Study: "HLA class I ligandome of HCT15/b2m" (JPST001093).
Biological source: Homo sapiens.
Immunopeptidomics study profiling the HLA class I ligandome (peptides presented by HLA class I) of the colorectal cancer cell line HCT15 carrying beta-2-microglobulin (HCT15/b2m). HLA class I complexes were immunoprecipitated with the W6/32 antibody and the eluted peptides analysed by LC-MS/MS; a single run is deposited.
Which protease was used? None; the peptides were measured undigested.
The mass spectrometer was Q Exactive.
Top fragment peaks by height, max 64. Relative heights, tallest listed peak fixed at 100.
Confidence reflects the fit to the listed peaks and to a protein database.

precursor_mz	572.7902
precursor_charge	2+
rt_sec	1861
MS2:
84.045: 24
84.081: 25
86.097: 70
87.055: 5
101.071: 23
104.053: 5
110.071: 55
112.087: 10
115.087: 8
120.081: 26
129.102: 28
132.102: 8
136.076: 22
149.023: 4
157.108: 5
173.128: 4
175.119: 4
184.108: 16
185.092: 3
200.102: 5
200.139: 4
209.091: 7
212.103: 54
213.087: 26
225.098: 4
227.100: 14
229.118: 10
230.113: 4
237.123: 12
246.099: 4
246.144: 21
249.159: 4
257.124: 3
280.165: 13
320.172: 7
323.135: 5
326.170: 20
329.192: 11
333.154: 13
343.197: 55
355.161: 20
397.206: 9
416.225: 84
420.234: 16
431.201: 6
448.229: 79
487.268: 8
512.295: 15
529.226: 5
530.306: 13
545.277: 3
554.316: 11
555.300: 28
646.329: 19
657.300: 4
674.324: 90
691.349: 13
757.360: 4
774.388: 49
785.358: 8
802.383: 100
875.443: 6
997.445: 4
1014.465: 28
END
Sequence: RYQPEQPNL (99%)
Modifications: none
Theoretical neutral mass: 1143.5673 Da
Precursor mass error: -1.2 ppm
Explained intensity: 60%
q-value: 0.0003
From protein: High affinity cationic amino acid transporter 1 (SLC7A1, P30825)
Protein positions: 431-439
Measured neutral mass: 1143.566 Da
Order not fixed by the main ion series: R1-Y2
Peak labels: 802.383 (b6), 674.324 (b5), 448.229 (b3), 86.097 (imm. L/I), 343.197 (y3), 212.103 (PN internal), 774.388 (a6), 84.045 (imm. E-H2O), 101.071 (imm. Q), 136.076 (imm. Y), 246.144 (y2), 355.161 (QPE internal), 326.170 (y3-NH3), 646.329 (a5), 420.234 (a3), 184.108 (PN-CO internal), 227.100 (PE internal), 112.087 (imm. R-NH3), 229.118 (y2-NH3), 132.102 (y1), 785.358 (b6-NH3), 320.172 (b2), 209.091 (PE-H2O internal), 431.201 (b3-NH3), 87.055 (imm. N), 657.300 (b5-NH3), 545.277 (b4)